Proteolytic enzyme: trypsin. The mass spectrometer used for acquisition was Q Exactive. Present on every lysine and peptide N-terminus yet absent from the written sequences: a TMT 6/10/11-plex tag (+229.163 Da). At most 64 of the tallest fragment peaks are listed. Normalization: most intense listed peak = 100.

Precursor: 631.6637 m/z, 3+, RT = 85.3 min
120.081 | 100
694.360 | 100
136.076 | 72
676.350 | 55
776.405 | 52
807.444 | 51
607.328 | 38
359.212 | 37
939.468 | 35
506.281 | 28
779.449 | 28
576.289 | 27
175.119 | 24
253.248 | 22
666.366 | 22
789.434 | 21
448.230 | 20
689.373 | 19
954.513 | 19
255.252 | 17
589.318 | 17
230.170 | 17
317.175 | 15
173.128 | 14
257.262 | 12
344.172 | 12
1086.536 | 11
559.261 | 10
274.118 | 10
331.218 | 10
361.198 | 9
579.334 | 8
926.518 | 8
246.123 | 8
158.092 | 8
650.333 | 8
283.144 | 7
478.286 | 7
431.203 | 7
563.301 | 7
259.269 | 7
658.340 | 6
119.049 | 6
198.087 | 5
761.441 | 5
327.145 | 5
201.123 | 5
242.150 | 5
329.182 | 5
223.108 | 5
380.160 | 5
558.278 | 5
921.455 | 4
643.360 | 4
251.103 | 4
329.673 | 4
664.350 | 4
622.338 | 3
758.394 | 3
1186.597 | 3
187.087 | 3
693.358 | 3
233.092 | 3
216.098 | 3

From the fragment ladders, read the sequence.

The precursor, m/z 631.6637 with charge state 3+, has neutral mass 1891.969 Da.

y-ion ladder, read starting at the C-terminus, from H2O plus a proton (19.018):
y1 175.119: +156.101 = R
y2 361.198: +186.079 = W
y3 448.230: +87.032 = S
y4 576.289: +128.059 = Q
y5 689.373: +113.084 = L/I
y6 776.405: +87.032 = S
y7 939.468: +163.063 = Y
y8 1086.536: +147.068 = F
Subtracting the last y ion from MH+: 806.44 = a stretch of undetermined residues

We read the b series from the N-terminus, starting from a proton (1.007):
b1 359.212: +358.205 = E with the terminal +229.16
b2 506.281: +147.069 = F
b3 607.328: +101.047 = T
b4 694.360: +87.032 = S
b5 807.444: +113.084 = L/I
b6 954.513: +147.069 = F

The spectrum matches EFTSLFYSLQSWR, whose calculated mass is 1891.967 Da. Caveat: nothing in these steps tells L from I.

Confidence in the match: 0.99
Fragment matches:
120.081 imm. F
136.076 imm. Y
158.092 y1-NH3
173.128 internal-SL-CO
175.119 y1
198.087 internal-QS-H2O
201.123 internal-SL
216.098 internal-QS
223.108 internal-YS-CO
230.170 tag ion
233.092 internal-YS-H2O
242.150 internal-LQ
246.123 internal-SW-CO
251.103 internal-YS
274.118 internal-SW
329.182 internal-SLQ
331.218 a1
344.172 y2-NH3
359.212 b1
361.198 y2
431.203 y3-NH3
448.230 y3
478.286 a2
506.281 b2
558.278 y4-H2O
559.261 y4-NH3
576.289 y4
579.334 a3
589.318 b3-H2O
607.328 b3
666.366 a4
676.350 b4-H2O
689.373 y5
694.360 b4
758.394 y6-H2O
776.405 y6
779.449 a5
789.434 b5-H2O
807.444 b5
921.455 y7-H2O
926.518 a6
939.468 y7
954.513 b6
1086.536 y8
1186.597 b8-H2O